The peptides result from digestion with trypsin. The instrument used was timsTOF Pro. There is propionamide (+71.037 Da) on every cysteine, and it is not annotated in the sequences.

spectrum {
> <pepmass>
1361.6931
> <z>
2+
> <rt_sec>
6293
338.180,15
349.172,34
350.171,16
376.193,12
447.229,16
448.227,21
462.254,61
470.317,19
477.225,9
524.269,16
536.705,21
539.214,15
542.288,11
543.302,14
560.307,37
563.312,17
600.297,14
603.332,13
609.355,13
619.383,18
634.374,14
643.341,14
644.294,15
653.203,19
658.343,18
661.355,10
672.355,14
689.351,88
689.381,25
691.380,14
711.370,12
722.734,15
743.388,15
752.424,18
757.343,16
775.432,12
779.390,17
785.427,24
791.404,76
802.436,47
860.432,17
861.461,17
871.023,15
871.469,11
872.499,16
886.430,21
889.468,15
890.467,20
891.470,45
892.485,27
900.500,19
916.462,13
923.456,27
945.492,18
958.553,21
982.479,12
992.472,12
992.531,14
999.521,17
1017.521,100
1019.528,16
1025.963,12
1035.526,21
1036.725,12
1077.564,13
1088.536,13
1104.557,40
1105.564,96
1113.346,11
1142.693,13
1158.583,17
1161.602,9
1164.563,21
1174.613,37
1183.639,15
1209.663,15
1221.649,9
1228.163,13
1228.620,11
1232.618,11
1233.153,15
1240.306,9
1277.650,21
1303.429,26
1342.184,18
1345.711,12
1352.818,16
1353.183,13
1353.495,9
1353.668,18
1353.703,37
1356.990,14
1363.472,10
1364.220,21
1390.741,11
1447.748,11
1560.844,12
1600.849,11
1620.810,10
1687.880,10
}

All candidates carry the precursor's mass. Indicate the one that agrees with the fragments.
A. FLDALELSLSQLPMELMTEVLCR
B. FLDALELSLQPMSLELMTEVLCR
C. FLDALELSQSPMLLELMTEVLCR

C. b and y ions matched to peaks: 12 for A, 13 for B and 15 for C.

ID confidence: very strong
Interpreted peaks: b3 = 376.193, b4 = 447.229, y3 = 462.254, b5-H2O = 542.288, b5 = 560.307, a6 = 661.355, y5-H2O = 672.355, b6 = 689.351, y6 = 791.404, b7 = 802.436, b8-H2O = 871.469, b8 = 889.468, b9-H2O = 999.521, b9 = 1017.521, y8 = 1035.526, b10 = 1104.557, y9 = 1164.563, y10 = 1277.650, prec-NH3(2+) = 1353.183, y11 = 1390.741, y13-H2O = 1600.849, b15 = 1687.880